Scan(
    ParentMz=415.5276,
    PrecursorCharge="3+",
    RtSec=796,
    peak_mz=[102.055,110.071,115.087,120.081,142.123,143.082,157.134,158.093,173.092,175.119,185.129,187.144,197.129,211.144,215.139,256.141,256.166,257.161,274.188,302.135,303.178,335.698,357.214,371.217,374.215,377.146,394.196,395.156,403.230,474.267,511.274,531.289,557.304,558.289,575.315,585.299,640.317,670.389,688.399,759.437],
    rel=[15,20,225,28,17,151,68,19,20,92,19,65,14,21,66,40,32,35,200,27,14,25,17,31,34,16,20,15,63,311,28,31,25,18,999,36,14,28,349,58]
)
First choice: ENDVFEHAGAR
Confidence: 0.90
PTMs: none | Molecular formula: C52H77N17O19 | Calculated monoisotopic mass: 1243.5582 Da | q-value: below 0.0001
Annotation: 102.055 is a1, 110.071 is imm. H, 120.081 is imm. F, 158.093 is y1-NH3, 175.119 is y1, 256.141 is y5^2, 303.178 is y3, 374.215 is y4, 394.196 is y7^2, 511.274 is y5, 640.317 is y6
Probably co-isolated: AAITAEVR (2+), giving 143.082 is b2, 256.166 is b3, 274.188 is y2, 357.214 is b4, 403.230 is y3, 474.267 is y4, 575.315 is y5, 688.399 is y6, 759.437 is y7

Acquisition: The digesting enzyme was trypsin. Acquired with HCD fragmentation.